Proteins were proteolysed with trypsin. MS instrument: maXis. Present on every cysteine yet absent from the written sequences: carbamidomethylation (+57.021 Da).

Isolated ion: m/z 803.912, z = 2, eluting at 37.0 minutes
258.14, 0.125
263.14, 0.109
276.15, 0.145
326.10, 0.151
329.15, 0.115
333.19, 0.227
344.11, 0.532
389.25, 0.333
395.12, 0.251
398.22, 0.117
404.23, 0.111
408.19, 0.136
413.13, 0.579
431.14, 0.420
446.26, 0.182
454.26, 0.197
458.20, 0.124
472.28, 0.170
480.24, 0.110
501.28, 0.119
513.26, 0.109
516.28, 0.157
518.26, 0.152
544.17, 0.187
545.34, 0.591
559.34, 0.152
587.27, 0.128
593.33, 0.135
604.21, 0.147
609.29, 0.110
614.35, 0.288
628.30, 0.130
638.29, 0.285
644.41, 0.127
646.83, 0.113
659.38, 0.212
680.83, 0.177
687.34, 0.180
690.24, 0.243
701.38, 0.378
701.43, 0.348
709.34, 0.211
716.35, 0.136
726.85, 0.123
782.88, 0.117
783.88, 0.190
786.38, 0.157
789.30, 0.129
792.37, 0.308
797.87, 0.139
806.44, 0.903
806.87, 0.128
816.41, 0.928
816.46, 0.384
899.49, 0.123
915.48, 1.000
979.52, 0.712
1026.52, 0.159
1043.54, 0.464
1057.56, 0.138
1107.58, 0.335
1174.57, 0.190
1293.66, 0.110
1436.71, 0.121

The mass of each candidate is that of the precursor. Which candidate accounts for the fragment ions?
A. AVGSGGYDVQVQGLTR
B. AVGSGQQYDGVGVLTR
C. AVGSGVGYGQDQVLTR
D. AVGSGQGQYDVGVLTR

AVGSGQQYDGVGVLTR, labeled B. Counting the matched b and y ions gives 3 for A, 10 for B, 3 for C and 6 for D.

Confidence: almost certain
Labelled peaks:
329.15 → internal DGVG
389.25 → y3
545.34 → y5
628.30 → b7
644.41 → y6
646.83 → y12^2
701.43 → y7
816.46 → y8
979.52 → y9
1107.58 → y10
1436.71 → y14